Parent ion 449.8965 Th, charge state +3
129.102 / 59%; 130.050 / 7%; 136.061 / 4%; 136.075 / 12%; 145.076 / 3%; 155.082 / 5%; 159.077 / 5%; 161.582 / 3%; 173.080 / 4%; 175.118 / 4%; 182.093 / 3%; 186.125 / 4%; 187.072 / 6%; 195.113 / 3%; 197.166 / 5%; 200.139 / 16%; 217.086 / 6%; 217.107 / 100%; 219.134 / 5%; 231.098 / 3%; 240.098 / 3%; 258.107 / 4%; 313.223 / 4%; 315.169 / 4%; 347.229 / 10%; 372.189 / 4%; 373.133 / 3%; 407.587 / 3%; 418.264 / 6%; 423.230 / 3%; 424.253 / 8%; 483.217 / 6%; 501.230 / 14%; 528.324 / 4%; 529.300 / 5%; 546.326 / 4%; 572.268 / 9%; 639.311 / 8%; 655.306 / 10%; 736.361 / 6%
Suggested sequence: KGEGEATEQAKLS
Match probability: 99%
Alternative assignments: none
Modified residues: none; Chemical formula: C55H94N16O23; Monoisotopic mass: 1346.6678 Da; Intensity explained: 25%; Backbone bonds with an ion: 9 of 12; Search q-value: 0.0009; From protein: Glutathione peroxidase (AFUB_036900, B0XWZ0); Location: 223-235
Assignments: 219.134 -> y2 | 347.229 -> y3 | 418.264 -> y4 | 546.326 -> y5 | 186.125 -> b2 | 315.169 -> b3 | 372.189 -> b4 | 501.230 -> b5 | 572.268 -> b6 | 529.300 -> y5-NH3 | 483.217 -> b5-H2O | 655.306 -> b7-H2O | 240.098 -> int. GEA-H2O | 258.107 -> int. GEA | 313.223 -> int. AKL | 373.133 -> int. GEGE

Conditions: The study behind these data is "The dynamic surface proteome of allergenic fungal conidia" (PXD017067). Proteolytic enzyme: trypsin. The data come from Q Exactive.